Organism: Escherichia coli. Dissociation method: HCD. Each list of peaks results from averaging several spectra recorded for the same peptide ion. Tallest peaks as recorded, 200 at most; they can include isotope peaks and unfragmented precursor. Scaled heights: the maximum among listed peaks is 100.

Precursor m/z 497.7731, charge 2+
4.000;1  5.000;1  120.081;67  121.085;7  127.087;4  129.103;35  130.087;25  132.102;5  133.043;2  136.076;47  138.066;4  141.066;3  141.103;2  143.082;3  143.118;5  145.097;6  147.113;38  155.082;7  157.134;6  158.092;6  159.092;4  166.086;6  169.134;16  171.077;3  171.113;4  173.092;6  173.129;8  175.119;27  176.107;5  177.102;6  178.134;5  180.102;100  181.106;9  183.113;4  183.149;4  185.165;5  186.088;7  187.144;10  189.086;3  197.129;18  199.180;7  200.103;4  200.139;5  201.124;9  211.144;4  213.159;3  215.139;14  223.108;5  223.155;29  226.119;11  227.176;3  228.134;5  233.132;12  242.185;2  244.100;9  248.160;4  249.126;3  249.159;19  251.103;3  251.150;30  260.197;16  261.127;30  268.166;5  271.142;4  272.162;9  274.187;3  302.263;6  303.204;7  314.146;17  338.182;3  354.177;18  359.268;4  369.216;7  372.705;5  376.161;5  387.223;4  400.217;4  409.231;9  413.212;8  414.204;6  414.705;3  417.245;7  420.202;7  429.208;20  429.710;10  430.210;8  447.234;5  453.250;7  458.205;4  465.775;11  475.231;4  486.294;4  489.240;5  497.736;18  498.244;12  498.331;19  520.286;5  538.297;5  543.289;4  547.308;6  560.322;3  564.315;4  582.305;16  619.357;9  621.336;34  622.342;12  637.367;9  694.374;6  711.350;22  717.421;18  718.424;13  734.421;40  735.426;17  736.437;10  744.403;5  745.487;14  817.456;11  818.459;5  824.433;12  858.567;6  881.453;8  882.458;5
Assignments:
| m/z | ion |
|---|---|
| 147.113 | y1 +K |
| 303.204 | y3 +GV |
| 417.245 | y4 +N |
| 564.315 | y5 +F |
| 621.336 | y6 +G |
| 734.421 | y7 +I |
| 881.453 | y8 +M[+15.9949] |
| 261.127 | b2 +IM[+15.9949] |
| 129.103 | y1-H2O |
| 130.087 | y1-NH3 |
| 400.217 | y4-NH3 |
| 817.456 | y8-CH4SO |
| 197.129 | b2-CH4SO |
| 233.132 | a2 |
| 465.775 | precursor-CH4SO++ |
| 271.142 | NGV internal |
| 376.161 | GFNG internal |
| 120.081 | imm. F |
| 121.085 | imm. F iso1 |
| 622.342 | y6 iso1 |
| 735.426 | y7 iso1 |
| 736.437 | y7 iso2 |
| 818.459 | y8-CH4SO iso1 |
| 882.458 | y8 iso1 |
Best match: IM[+15.9949]IGFNGVK, probability 0.99
Mods: oxidation on M2
Molecular formula: C45H75N11O12S
Matched intensity: 32%
Bond coverage: 7 of 8
Residues whose order the peaks leave open: G7-V8